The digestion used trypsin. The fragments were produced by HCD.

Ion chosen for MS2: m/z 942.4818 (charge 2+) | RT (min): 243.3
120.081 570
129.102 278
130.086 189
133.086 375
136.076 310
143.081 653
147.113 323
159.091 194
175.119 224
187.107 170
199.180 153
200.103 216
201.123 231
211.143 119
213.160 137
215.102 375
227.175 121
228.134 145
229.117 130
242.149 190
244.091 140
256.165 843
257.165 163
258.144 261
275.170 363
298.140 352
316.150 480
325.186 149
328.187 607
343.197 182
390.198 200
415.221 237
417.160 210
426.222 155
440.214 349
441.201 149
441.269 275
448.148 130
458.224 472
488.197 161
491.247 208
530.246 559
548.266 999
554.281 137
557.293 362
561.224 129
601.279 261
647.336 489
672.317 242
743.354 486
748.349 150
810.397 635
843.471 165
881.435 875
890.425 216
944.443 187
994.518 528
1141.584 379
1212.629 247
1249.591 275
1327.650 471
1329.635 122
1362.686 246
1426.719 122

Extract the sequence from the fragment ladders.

Precursor (2+) at m/z 942.4818: neutral mass 1882.949 Da.

From the C-terminus, the y series, with water plus one proton (19.018) as its origin:
y1 147.113: +128.095 = K
y2 275.170: +128.057 = Q
y3 390.198: +115.028 = D
y4 491.247: +101.049 = T
y5 548.266: +57.019 = G
y6 647.336: +99.070 = V
y7 810.397: +163.061 = Y
y8 881.435: +71.038 = A
y9 994.518: +113.083 = L/I
y10 1141.584: +147.066 = F
y11 1212.629: +71.045 = A
y12 1327.650: +115.021 = D
y13 1426.719: +99.069 = V
Gap from the last y ion to MH+: 457.24 = an open gap

b ladder from the N-terminus, baseline proton = 1.007:
b? 143.081: +142.074 = possibly A + A
b? 256.165: +113.084 = L/I
b? 343.197: +87.032 = S
b? 458.224: +115.027 = D
b? 557.293: +99.069 = V
b? 672.317: +115.024 = D
b? 743.354: +71.037 = A
b? 890.425: +147.071 = F

Putting the steps together: (142.074 Da)LSDVDAFLAYVGTDQK. This is not a full sequence. Mass does not tell L from I, so L stands for either.

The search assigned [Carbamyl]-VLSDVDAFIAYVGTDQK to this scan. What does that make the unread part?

- [Carbamyl]-V: calculated 142.074, observed 142.074
Total: 1882.931 Da calculated, 1882.949 Da from the precursor.

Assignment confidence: high, 90%
Peak labels:
immonium F 120.081
y_1-18 129.102
y_1-17 130.086
immonium Y 136.076
b_1 143.081
y_1 147.113
int DV-28 187.107
int LS 201.123
int DV 215.102
int DQ 244.091
b_2 256.165
y_2-17 258.144
y_2 275.170
int LSD-18 298.140
int LSD 316.150
b_3-18 325.186
b_3 343.197
y_3 390.198
int LSDV 415.221
int SDVD 417.160
b_4-18 440.214
b_4 458.224
y_4 491.247
y_5 548.266
b_5 557.293
y_6 647.336
b_6 672.317
b_7 743.354
y_7 810.397
y_8 881.435
b_8 890.425
y_9 994.518
y_10 1141.584
y_11 1212.629
y_12 1327.650
y_13 1426.719